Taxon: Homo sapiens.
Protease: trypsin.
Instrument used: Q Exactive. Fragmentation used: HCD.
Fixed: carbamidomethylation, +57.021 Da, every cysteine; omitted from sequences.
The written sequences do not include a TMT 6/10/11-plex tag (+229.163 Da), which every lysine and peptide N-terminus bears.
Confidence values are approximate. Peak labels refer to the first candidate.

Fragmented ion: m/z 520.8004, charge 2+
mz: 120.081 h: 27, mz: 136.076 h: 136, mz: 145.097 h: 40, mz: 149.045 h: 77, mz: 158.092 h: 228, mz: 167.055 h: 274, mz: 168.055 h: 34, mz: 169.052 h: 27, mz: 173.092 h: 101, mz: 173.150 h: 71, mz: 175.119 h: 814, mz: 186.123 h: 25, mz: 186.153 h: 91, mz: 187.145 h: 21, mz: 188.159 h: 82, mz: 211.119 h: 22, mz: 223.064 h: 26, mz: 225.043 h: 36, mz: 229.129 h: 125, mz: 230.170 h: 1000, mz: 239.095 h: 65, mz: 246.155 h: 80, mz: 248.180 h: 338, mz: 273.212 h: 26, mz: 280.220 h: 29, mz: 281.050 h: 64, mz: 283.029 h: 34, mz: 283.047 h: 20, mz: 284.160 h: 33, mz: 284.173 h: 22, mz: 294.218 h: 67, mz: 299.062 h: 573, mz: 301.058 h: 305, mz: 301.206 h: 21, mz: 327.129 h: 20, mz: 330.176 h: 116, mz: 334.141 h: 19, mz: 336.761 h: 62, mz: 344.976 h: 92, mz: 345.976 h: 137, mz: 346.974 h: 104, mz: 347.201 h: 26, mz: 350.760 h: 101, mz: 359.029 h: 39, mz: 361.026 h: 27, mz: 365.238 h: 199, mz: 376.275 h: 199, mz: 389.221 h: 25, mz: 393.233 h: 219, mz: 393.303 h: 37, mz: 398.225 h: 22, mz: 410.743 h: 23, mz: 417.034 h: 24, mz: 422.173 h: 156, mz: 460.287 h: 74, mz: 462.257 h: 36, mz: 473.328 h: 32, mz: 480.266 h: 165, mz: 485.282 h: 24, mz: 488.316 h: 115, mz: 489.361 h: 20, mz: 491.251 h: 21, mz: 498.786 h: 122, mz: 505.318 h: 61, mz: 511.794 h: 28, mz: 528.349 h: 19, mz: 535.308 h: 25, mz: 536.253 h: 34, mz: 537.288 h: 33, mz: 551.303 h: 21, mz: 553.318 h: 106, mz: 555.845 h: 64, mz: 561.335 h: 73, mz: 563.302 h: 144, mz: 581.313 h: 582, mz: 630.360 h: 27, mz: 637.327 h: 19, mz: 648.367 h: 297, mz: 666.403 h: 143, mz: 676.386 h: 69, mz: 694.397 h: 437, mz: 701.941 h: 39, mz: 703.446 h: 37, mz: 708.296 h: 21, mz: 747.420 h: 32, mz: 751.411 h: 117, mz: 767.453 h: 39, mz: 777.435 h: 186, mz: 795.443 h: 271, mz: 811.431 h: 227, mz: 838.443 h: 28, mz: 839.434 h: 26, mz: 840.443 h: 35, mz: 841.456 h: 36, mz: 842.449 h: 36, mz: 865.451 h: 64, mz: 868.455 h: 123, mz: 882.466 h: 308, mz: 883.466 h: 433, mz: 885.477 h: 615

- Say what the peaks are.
  136.076 = immonium Y, 158.092 = y1-NH3, 175.119 = y1, 229.129 = y2-NH3, 230.170 = cleaved tag, 246.155 = y2, 330.176 = y3-NH3, 347.201 = y3, 365.238 = a1, 393.233 = b1, 460.287 = y4, 462.257 = b2-H2O, 480.266 = b2, 511.794 = prec-H2O(2+), 553.318 = a3, 561.335 = y5, 563.302 = b3-H2O, 581.313 = b3, 630.360 = y6-H2O, 648.367 = y6, 666.403 = a4, 676.386 = b4-H2O, 694.397 = b4, 767.453 = a5, 777.435 = b5-H2O, 795.443 = b5

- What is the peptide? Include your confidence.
  YSTLTAR (very high, 99%)

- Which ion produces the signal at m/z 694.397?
  m/z 694.397, ion b4, the first 4 residues (YSTL), charge 1+.

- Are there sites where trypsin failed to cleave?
  Missed cleavages: none.

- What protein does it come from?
  LIM and cysteine-rich domains protein 1 (LMCD1, Q9NZU5), residues 78 to 84.

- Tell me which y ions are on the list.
  y1, y2, y3, y4, y5 and y6.